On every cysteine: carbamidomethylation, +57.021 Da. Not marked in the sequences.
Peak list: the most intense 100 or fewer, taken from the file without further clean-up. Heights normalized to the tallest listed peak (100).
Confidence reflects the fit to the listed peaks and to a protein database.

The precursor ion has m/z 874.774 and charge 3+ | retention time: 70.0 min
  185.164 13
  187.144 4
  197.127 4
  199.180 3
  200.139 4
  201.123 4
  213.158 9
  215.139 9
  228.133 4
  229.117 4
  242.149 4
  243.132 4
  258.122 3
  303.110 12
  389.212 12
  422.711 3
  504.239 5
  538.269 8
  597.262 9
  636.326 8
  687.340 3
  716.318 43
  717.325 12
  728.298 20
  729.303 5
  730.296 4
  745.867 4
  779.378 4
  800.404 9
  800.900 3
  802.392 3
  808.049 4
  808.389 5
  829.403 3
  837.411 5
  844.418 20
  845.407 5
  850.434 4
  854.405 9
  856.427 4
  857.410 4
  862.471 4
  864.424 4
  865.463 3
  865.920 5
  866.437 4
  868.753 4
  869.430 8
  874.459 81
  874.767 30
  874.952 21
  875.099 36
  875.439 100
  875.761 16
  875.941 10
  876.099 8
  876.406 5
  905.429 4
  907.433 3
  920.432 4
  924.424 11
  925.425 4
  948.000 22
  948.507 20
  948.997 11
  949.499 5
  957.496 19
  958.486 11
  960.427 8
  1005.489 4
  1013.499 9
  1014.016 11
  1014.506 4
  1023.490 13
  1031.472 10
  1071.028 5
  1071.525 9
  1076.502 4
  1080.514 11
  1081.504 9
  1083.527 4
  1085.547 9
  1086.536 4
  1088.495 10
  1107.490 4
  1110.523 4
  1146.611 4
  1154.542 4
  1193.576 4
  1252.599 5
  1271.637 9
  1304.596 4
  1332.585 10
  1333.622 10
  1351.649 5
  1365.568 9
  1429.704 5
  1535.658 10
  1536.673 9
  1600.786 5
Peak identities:
  197.13 internal-PV
  201.12 b2
  228.13 internal-GLG
  242.15 internal-QI
  389.21 y3
  422.71 y7++
  504.24 y4
  597.26 b6
  636.33 y10++
  716.32 y6
  717.33 y6 13C
  728.30 b7
  729.30 b7 13C
  800.40 y14++
  800.90 y14++ 13C
  844.42 y7
  868.75 prec-H2O+++
  874.77 prec+++
  875.10 prec+++ 13C
  875.44 prec+++ 13C2
  924.42 b9
  925.43 b9 13C
  948.00 y17++
  948.51 y17++ 13C
  957.50 y8
  1005.49 b10-H2O
  1023.49 b10
  1071.03 y19++
  1071.53 y19++ 13C
  1080.51 b11
  1085.55 y9
  1193.58 b12
  1271.64 y10
  1351.65 b14
  1429.70 y12
Peptide call: LSSGHDMPVVGLGTWQIKPDDVDR, probability 99%
Modifications: none
Chemical formula: C114H180N32O37S
Monoisotopic mass: 2621.2908 Da
Matched intensity: 50%
Cleavages seen: 15 of 23
From protein: NADP-dependent oxidoreductase domain-containing protein (100116032, A0A7M7G397)
Position in protein: 33-56
Protein's organism: Nasonia vitripennis
Precursor neutral mass: 2621.300 Da
Order taken from the database: L1-S2, S3-H5, P8-V9, G13-T14, P19-D20, V22-R24

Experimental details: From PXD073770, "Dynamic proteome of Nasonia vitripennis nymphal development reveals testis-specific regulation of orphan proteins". Sample organism: Nasonia vitripennis. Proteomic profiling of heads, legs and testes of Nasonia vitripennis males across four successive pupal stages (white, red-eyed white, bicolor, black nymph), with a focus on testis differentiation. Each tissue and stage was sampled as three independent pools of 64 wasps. Cleaved with trypsin. Analysis was carried out on Q Exactive HF.